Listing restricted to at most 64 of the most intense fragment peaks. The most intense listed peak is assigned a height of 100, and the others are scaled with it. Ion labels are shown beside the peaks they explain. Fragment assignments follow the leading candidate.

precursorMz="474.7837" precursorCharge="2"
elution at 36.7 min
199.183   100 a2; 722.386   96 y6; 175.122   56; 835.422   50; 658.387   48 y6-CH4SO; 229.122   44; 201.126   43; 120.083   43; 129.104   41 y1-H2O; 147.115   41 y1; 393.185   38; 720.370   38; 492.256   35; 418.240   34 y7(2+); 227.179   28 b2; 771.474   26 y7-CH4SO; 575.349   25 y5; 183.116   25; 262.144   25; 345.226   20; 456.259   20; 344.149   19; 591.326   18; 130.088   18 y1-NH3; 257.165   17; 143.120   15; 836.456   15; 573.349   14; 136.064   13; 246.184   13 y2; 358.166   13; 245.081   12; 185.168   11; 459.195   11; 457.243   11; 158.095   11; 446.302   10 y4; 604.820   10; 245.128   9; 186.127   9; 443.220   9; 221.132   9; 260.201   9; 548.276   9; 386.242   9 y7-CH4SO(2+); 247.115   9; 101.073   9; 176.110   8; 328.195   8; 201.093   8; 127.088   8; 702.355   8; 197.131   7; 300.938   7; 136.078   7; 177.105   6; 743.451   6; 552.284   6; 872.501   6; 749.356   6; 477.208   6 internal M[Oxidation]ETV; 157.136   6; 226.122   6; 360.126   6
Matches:
* ILM[Oxidation]ETVVK (0.99)
Chemical formula: C42H77N9O13S
Mass error: +17.6 ppm
Bond coverage: 6 of 7
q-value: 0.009
Precursor neutral mass: 947.553 Da
Likely also present: LDEVVMDK/2 at m/z 474.75, with b2 229.12, y2 262.14, b3 358.17, y3 393.19, y4 492.26, y5 591.33, y6 720.37

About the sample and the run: Sample details: material: bacterial cells; medium: meat simulation medium; time: exponential growth phase. Digestion of the proteins employed trypsin. These are HCD spectra acquired on Q Exactive HF-X.